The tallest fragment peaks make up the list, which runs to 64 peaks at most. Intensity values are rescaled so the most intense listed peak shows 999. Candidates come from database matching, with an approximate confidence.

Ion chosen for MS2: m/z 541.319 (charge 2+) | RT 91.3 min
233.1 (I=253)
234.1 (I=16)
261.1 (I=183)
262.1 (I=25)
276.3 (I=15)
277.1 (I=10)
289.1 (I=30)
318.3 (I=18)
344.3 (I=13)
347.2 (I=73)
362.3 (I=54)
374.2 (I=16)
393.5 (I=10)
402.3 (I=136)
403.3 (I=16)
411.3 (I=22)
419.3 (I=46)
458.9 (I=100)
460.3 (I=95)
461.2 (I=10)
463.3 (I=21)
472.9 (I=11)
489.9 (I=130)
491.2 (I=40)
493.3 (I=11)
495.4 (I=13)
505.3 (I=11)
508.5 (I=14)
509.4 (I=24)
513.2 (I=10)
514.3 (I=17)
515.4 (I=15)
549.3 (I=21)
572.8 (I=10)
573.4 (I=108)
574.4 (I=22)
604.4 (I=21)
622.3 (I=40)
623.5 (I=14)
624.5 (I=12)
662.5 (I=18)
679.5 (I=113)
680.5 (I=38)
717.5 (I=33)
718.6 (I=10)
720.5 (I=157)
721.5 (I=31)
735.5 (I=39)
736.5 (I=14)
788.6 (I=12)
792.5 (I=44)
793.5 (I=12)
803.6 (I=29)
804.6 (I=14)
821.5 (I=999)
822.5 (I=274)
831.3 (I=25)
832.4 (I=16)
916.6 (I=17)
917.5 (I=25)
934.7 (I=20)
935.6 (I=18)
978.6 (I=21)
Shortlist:
1) FITFLLAEK, 0.99
Modifications: none; Formula: C54H84N10O13; Calculated mass: 1080.6219 Da; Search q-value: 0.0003; Source protein: Uncharacterized protein (mhp496, Q600F9); Position in protein: 61-69; Organism: Mesomycoplasma hyopneumoniae
Assigned peaks: y3 = 347.2, y4 = 460.3, y5 = 573.4, y6 = 720.5, y7 = 821.5, y7++ = 411.3, y8 = 934.7, b2 = 261.1, b3 = 362.3, b4 = 509.4, b5 = 622.3, b6 = 735.5, y7-H2O = 803.6, y7-H2O++ = 402.3, y8-H2O++ = 458.9, b4-H2O = 491.2, b5-H2O = 604.4, b6-H2O = 717.5, a2 = 233.1, y4 13C = 461.2, y5 13C = 574.4, b5 13C = 623.5, b6-H2O 13C = 718.6, y6 13C = 721.5, b6 13C = 736.5, y7 13C = 822.5

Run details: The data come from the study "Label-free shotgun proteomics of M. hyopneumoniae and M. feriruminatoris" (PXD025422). Organisms in this study: Mesomycoplasma hyopneumoniae 232 and Mycoplasma feriruminatoris. Sample details: strain: 232; material: cells; medium: Hayflick medium without glucose with 0.5% sodium pyruvate; time: 48 h growth. Digestion of the proteins employed trypsin. Precursors were fragmented using CID; instrument: LTQ Orbitrap Velos. Fragment tolerance: 0.5 m/z.